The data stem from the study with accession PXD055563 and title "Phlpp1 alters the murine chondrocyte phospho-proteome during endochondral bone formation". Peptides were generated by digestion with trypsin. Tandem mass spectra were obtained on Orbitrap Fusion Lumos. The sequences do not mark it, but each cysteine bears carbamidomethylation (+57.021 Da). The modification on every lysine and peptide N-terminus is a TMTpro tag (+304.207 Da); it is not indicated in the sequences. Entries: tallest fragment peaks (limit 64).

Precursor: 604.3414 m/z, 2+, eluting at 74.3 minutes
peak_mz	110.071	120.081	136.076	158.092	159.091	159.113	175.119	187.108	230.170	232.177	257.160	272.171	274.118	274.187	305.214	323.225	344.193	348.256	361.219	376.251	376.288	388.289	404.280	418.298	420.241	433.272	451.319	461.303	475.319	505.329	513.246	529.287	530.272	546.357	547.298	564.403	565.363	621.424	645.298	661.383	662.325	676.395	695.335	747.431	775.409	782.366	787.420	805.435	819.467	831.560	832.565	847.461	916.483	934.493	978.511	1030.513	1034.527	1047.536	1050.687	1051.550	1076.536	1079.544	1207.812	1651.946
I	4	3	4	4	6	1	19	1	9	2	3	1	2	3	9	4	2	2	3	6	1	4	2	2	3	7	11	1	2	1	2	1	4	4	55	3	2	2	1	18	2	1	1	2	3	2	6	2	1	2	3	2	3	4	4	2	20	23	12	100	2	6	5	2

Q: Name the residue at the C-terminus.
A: R, that is, arginine.

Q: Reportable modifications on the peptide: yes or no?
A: No, there is none to report.

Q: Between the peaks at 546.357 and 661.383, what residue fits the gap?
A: The residue matching the gap of 115.026 is aspartate (D), residue mass 115.027.

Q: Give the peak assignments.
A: 175.119 -> y1 +R, 274.187 -> y2 +V, 361.219 -> y3 +S, 547.298 -> y4 +W, 662.325 -> y5 +D, 775.409 -> y6 +L, 433.272 -> b1 +Q, 546.357 -> b2 +L, 661.383 -> b3 +D, 847.461 -> b4 +W, 934.493 -> b5 +S, 158.092 -> y1-NH3, 257.160 -> y2-NH3, 344.193 -> y3-NH3, 529.287 -> y4-H2O, 530.272 -> y4-NH3, 645.298 -> y5-NH3, 916.483 -> b5-H2O, 819.467 -> a4, 159.091 -> imm W, 305.214 -> cleaved tag

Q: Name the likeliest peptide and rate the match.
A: QLDWSVR (confident, 99%)

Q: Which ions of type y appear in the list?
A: y1, y2, y3, y4, y5 and y6.

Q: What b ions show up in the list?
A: b1, b2, b3, b4 and b5.

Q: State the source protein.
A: Ceramide synthase 5 (Cers5, Q9D6K9), residues 114 to 120.

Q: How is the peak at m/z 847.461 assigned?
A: m/z 847.461 is b4: the first 4 residues (QLDW), charge 1+.